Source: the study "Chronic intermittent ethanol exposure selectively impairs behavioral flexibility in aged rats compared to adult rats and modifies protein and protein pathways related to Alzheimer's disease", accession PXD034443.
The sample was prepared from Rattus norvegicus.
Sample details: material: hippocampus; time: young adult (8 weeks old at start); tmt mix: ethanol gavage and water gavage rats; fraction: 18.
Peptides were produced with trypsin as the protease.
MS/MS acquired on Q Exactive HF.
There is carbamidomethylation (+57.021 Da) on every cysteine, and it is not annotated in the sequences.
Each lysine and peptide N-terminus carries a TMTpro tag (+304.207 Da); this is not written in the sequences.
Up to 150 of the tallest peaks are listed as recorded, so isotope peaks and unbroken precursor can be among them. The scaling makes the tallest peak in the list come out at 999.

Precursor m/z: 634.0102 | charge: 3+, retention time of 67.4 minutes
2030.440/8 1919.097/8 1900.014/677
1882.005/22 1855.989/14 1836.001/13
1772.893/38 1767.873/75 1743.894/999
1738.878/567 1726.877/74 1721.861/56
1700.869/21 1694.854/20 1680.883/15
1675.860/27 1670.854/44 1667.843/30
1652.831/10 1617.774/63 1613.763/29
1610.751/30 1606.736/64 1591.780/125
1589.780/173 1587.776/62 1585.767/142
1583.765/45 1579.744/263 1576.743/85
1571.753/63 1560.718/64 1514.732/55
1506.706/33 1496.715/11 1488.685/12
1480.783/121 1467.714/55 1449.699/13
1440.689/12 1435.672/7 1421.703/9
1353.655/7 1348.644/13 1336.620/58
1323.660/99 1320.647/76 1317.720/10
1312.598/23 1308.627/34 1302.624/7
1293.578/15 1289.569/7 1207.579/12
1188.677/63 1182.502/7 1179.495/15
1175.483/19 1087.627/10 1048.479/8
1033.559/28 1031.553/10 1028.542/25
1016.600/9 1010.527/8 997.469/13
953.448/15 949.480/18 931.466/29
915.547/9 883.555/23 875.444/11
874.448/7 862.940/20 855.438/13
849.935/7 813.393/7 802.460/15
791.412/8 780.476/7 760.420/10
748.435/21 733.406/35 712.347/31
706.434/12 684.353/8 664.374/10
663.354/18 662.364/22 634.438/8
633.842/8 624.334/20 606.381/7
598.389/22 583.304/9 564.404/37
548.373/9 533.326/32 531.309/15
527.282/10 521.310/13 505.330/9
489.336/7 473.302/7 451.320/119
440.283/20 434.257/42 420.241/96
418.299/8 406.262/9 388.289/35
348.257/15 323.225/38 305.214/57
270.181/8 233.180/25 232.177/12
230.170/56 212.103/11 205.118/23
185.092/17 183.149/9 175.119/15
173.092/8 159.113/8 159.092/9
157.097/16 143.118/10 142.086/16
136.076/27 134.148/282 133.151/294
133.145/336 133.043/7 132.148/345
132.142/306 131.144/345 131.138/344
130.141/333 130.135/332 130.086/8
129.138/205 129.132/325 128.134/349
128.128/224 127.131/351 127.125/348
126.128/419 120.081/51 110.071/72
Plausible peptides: {"DYETATLSEIK with a sodium ion in place of a proton (+21.982 Da); the site is not settled": 0.30}
Annotated peaks:
- 451.320: y1
- 564.404: y2
- 802.460: y4
- 915.547: y5
- 1016.600: y6
- 1087.627: y7
- 1188.677: y8
- 1317.720: y9
- 1480.783: y10
- 420.241: b1
- 583.304: b2
- 712.347: b3
- 813.393: b4
- 1336.620: b9
- 1449.699: b10
- 684.353: a3
- 1308.627: a9
- 1421.703: a10
- 1900.014: p
- 136.076: Imm-Y
- 305.214: tag ion
- 126.128: tag reporter
- 127.125: tag reporter
- 127.131: tag reporter
- 128.128: tag reporter
- 128.134: tag reporter
- 129.132: tag reporter
- 129.138: tag reporter
- 130.135: tag reporter
- 130.141: tag reporter
- 131.138: tag reporter
- 131.144: tag reporter
- 132.142: tag reporter
- 132.148: tag reporter
- 133.145: tag reporter
- 133.151: tag reporter
- 134.148: tag reporter